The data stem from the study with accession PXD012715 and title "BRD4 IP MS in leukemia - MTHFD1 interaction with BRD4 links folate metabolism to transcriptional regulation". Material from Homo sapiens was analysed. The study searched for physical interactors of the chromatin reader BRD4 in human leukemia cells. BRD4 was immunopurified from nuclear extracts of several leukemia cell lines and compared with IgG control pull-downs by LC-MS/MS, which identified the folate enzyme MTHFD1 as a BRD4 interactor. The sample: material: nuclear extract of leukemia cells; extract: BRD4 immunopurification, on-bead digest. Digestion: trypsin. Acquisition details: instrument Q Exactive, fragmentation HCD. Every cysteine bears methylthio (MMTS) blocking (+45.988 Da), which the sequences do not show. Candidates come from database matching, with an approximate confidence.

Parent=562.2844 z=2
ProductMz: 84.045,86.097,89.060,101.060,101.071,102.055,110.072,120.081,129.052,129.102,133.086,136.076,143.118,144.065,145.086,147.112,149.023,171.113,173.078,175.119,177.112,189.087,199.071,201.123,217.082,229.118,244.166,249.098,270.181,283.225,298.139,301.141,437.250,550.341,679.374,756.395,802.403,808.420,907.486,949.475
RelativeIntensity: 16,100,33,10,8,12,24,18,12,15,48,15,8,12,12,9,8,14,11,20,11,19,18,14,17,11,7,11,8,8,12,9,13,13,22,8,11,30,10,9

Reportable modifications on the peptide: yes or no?
Modifications to report: none.

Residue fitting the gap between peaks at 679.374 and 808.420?
Gap of 129.046 observed, consistent with residue mass 129.043 for glutamate (E).

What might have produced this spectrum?
DTVEEIVYR
Probability correct: 99%
Close rivals: none

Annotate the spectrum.
immonium E-H2O at 84.05; immonium L/I at 86.10; immonium E at 102.06; immonium Y at 136.08; y1 at 175.12; a2 at 189.09; b2-H2O at 199.07; int TV at 201.12; b2 at 217.08; int VE at 229.12; b3-H2O at 298.14; y3 at 437.25; y4 at 550.34; y5 at 679.37; y6 at 808.42; y7 at 907.49

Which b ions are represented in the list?
b2.

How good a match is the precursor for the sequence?
Theoretical m/z 562.2851; mass error -1.3 ppm.